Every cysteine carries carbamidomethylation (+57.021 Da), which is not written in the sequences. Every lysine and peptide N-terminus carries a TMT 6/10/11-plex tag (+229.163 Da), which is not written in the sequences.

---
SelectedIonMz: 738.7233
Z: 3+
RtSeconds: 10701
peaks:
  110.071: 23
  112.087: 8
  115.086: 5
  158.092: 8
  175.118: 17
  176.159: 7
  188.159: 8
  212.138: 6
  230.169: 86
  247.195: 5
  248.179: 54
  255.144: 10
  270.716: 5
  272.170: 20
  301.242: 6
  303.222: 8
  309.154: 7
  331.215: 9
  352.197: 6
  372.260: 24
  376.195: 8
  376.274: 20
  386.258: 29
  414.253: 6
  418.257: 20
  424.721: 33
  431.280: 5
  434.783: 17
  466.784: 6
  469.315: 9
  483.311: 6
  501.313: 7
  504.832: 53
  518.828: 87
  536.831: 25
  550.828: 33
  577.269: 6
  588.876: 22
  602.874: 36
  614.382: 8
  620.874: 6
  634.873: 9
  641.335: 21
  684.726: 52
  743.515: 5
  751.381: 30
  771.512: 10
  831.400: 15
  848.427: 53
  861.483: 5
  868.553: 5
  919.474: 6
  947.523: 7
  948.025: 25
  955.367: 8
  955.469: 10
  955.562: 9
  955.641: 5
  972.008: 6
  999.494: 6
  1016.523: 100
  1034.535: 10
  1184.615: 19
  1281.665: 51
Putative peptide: TM(+15.99)KPPAPAPPNAS(+79.97)QPR, 99%
Monoisotopic mass: 2213.1434 Da; Error: +2.1 ppm; Matched intensity: 47%; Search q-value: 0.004; Source protein: Cilia- and flagella-associated protein 58 central coiled coil domain-containing protein (CHLRE_13g584400v5, A8HUA7); Order not shown by the fragments: M2-K3, P5-A6, P7-A8, P9-Q14
Assigned peaks:
mz,ion
112.09,imm(R-NH3)
158.09,y1-NH3
175.12,y1
230.17,intact tag
255.14,y2-NH3
272.17,y2
303.22,a1
309.15,int. PPN
331.22,b1
376.20,y7-H3PO4^2
414.25,b2-CH4SO
418.26,b3^2
424.72,y8-H3PO4^2
466.78,b4^2
550.83,b6^2
634.87,b8^2
641.34,y13-H3PO4^2
751.38,y7-H3PO4
771.51,b3-CH4SO
848.43,y8-H3PO4
919.47,y9-H3PO4
1016.52,y10-H3PO4
1184.62,y12-H3PO4
1281.67,y13-H3PO4

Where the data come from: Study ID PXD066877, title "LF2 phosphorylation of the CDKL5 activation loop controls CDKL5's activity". Sampled organism(s): Chlamydomonas reinhardtii. Recorded for this sample: method: TMT 6-plex, Q Exactive Plus. Peptides were generated by digestion with trypsin. Fragmentation mode: HCD.